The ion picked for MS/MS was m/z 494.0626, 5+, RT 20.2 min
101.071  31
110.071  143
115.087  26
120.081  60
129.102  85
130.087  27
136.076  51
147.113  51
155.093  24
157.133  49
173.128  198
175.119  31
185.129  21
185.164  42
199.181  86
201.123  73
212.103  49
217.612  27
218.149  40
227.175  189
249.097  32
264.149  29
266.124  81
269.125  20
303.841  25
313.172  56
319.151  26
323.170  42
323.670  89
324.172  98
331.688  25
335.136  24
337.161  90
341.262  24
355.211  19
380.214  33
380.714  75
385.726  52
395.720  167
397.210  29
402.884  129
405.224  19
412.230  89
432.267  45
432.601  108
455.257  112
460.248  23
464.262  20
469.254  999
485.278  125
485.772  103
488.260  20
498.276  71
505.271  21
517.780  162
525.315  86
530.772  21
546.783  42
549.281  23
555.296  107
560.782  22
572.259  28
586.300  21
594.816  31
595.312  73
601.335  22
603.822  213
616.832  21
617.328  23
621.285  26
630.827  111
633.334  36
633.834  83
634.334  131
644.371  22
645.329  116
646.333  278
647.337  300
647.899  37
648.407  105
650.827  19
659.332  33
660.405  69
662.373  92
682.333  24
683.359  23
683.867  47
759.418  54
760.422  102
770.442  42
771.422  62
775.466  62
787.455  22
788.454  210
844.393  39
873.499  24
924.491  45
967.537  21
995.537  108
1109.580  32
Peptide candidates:
- HQAPVTRFPPEPNGYLHIGHAK - high, 99%
PTMs: none | Backbone bonds with an ion: 16 of 21 | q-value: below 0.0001 | Protein match: Glutamine--tRNA ligase (glnS, B2UNE7) | Location: 25-46 | Neutral mass: 2465.277 Da | Order taken from the database: H1-Q2, V5-T6, P10-E11, G14-L16
Peak assignments: {"y1": 147.11, "y2": 218.15, "y3": 355.21, "y4": 412.23, "y5": 525.32, "y6": 662.37, "y6²⁺": 331.69, "y9": 995.54, "y9²⁺": 498.28, "y10": 1109.58, "y10²⁺": 555.30, "y11²⁺": 603.82, "y11³⁺": 402.88, "b2": 266.12, "b3": 337.16, "b4²⁺": 217.61, "b6": 634.33, "b7²⁺": 395.72, "b7³⁺": 264.15, "b8²⁺": 469.25, "b8³⁺": 313.17, "b9²⁺": 517.78, "b11²⁺": 630.83, "y1-H2O": 129.10, "y1-NH3": 130.09, "y2-NH3": 201.12, "y10-NH3²⁺": 546.78, "y11-NH3²⁺": 595.31, "y12-H2O²⁺": 659.33, "b2-NH3": 249.10, "b3-H2O": 319.15, "b8-H2O²⁺": 460.25, "precursor⁴⁺": 617.33, "internal PN": 212.10, "internal PNG": 269.13, "internal NGY": 335.14, "internal TRF": 405.22, "internal PNGYLH": 682.33, "Imm-Q": 101.07, "Imm-H": 110.07, "Imm-F": 120.08, "Imm-Y": 136.08}

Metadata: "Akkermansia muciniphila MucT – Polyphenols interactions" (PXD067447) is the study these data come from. Organism of origin: Akkermansia muciniphila ATCC BAA-835. Recorded for this sample: strain: MucT (ATCC BAA-835); material: cells; medium: basal medium; treatment: vehicle control; time: 21 h. Proteins were proteolysed with trypsin. How were the spectra acquired? On Orbitrap Exploris 480, using HCD.